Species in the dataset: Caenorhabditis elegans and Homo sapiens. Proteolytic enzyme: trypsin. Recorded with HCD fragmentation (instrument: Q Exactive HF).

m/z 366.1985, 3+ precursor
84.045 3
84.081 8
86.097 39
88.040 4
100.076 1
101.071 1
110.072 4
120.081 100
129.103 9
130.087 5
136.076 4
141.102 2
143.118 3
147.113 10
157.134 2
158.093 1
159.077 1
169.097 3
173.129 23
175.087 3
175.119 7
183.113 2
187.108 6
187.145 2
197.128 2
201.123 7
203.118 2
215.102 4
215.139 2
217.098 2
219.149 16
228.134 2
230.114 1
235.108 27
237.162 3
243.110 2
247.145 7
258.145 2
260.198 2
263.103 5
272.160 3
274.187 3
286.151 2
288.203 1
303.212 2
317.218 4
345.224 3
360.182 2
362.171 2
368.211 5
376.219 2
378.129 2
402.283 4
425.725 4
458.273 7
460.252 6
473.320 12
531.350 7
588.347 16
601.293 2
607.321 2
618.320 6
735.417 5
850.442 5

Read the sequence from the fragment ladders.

The precursor ion at m/z 366.1985 carries charge 3+, so its neutral mass is 1095.574 Da.

y ladder (C-terminus first), start = water + proton (19.018):
y1 147.113: +128.095 = K
y2 303.212: +156.099 = R
y3 402.283: +99.071 = V
y4 473.320: +71.037 = A
y5 588.347: +115.027 = D
y6 735.417: +147.070 = F
y7 850.442: +115.025 = D
From the last y ion to the whole peptide (MH+): 246.14 = tentatively F + V, order unknown

Start at 1.007 (a proton) and follow the b series from the N-terminus:
b2 247.145: +246.138 = tentatively F + V, order unknown
b3 362.171: +115.026 = D

The steps fix (246.138 Da)DFDAVRK, where a mass stands for residues that they leave open.

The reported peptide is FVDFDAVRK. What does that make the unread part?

FV accounts for the 246.138 gap (calc. 246.137).
Peptide mass: 1095.571 Da (calculated).

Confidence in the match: confident, 99%
Fragment ions: 84.081 is K-NH3 immonium, 88.040 is D immonium, 120.081 is F immonium, 129.103 is y1-H2O, 130.087 is y1-NH3, 147.113 is y1, 187.108 is internal VD-CO, 215.102 is internal VD, 219.149 is a2, 235.108 is internal DF-CO, 237.162 is y4^2, 247.145 is b2, 263.103 is internal DF, 303.212 is y2, 362.171 is b3, 368.211 is y6^2, 378.129 is internal DFD, 402.283 is y3, 425.725 is y7^2, 473.320 is y4, 588.347 is y5, 735.417 is y6, 850.442 is y7